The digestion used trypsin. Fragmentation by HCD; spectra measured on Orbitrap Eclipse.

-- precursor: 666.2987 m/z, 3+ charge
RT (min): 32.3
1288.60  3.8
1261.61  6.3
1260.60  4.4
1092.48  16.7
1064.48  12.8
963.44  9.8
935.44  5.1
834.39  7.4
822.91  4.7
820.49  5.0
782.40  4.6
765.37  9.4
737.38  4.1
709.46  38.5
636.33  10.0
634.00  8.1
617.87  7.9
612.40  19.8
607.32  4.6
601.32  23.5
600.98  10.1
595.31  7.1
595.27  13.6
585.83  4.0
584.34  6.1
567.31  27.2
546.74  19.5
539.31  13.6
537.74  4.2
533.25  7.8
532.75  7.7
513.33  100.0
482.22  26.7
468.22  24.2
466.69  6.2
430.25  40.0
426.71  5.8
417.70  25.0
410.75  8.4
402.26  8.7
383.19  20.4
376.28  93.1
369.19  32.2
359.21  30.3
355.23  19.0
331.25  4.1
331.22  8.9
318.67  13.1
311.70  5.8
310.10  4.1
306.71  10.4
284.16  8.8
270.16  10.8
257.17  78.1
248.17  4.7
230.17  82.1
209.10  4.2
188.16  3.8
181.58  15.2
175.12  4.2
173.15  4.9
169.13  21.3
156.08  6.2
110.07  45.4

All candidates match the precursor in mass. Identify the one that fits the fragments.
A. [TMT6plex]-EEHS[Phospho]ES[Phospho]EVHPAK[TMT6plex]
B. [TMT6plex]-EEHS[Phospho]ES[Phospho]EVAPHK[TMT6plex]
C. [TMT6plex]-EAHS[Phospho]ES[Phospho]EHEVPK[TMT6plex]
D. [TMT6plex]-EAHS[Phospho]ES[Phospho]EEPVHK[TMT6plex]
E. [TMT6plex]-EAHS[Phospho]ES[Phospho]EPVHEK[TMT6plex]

(D)
How many b and y ions does each candidate match? 2 for A, 4 for B, 5 for C, 11 for D and 5 for E.

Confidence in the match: confident
Peak assignments: [(376.28, "y1"), (513.33, "y2"), (257.17, "y2²⁺"), (612.40, "y3"), (306.71, "y3²⁺"), (709.46, "y4"), (355.23, "y4²⁺"), (359.21, "b1"), (430.25, "b2"), (567.31, "b3"), (284.16, "b3²⁺"), (820.49, "y5-H2O"), (410.75, "y5-H2O²⁺"), (636.33, "b4-H3PO4"), (318.67, "b4-H3PO4²⁺"), (765.37, "b5-H3PO4"), (383.19, "b5-H3PO4²⁺"), (466.69, "b6-H3PO4²⁺"), (331.22, "a1"), (402.26, "a2"), (539.31, "a3"), (209.10, "internal AH"), (110.07, "imm H"), (230.17, "whole tag")]